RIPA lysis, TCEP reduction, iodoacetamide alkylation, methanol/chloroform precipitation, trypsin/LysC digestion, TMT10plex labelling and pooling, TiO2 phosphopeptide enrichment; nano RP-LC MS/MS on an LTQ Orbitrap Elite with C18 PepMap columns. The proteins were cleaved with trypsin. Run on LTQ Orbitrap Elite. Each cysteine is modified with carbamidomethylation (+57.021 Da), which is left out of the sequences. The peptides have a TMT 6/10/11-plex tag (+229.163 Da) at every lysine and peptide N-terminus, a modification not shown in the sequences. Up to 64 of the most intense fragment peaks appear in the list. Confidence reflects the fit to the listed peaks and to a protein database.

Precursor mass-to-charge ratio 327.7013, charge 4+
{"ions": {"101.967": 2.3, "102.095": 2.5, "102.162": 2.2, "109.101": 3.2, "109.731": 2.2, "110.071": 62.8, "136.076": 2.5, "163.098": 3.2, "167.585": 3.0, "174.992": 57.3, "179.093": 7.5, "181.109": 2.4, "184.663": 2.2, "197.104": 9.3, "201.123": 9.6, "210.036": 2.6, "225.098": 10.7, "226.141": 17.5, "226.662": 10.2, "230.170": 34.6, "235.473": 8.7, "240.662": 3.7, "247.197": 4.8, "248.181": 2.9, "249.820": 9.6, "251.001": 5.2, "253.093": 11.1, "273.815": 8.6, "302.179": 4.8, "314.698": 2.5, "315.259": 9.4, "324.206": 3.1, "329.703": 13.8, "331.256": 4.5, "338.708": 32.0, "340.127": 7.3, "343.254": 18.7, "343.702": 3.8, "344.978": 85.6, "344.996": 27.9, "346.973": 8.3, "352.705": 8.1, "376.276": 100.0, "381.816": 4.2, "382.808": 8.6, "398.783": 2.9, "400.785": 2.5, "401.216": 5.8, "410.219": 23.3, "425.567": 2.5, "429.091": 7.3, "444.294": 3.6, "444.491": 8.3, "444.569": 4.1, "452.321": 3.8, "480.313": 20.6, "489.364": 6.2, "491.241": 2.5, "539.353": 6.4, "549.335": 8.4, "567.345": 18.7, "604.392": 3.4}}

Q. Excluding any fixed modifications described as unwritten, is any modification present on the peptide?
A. Nope.

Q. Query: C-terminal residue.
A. Lysine, symbol K.

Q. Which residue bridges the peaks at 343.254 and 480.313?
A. The step is 137.059; histidine (H) has residue mass 137.059 and matches it.

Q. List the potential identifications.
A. LHSHDIK
Certainty: 99%

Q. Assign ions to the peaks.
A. immonium H (110.071), int(HS-CO) (197.104), int(HS) (225.098), cleaved tag (230.170), b4+++ (235.473), b2++ (240.662), int(HD) (253.093), b5+++ (273.815), a1 (315.259), int(SHD) (340.127), b1 (343.254), b4-H2O++ (343.702), b4++ (352.705), y1 (376.276), b5-H2O++ (401.216), b5++ (410.219), a2 (452.321), b2 (480.313), y2 (489.364), a3 (539.353), b3-H2O (549.335), b3 (567.345), y3 (604.392)

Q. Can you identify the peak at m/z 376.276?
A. m/z 376.276 is assigned as y1, that is, the last residue (K), charge 1+.

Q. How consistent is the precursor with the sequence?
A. Taking 327.7014 as the calculated m/z, the error equals -0.2 ppm.